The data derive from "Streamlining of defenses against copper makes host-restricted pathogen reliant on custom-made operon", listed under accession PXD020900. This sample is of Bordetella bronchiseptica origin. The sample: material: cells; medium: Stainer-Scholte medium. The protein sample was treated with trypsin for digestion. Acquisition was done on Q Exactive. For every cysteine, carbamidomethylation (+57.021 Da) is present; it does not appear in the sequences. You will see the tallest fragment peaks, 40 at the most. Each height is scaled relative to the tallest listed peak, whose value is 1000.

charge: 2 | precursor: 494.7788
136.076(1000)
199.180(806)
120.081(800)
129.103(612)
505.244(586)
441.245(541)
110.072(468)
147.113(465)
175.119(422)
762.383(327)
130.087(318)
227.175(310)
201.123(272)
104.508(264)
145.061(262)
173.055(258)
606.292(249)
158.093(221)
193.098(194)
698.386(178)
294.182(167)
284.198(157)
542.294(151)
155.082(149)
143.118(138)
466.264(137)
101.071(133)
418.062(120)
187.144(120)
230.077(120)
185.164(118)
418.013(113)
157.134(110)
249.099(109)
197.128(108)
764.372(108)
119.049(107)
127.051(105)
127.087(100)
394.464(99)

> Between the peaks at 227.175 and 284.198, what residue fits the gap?
The step is 57.023; glycine (G) has residue mass 57.021 and matches it.

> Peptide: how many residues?
Residue count: 10.

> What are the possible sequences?
ILGVTPGM[Oxidation]GK
Probability correct: 98%
Not ruled out: none found

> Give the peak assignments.
129.10 y1-H2O, 130.09 y1-NH3, 147.11 y1, 199.18 a2, 227.18 b2, 284.20 b3, 441.25 y5-CH4SO, 505.24 y5, 542.29 y6-CH4SO, 606.29 y6, 698.39 y8-CH4SO, 762.38 y8

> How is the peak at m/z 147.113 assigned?
Identity of m/z 147.113: y1 - the last residue (K), charge 1+.

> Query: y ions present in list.
y1, y5, y6 and y8.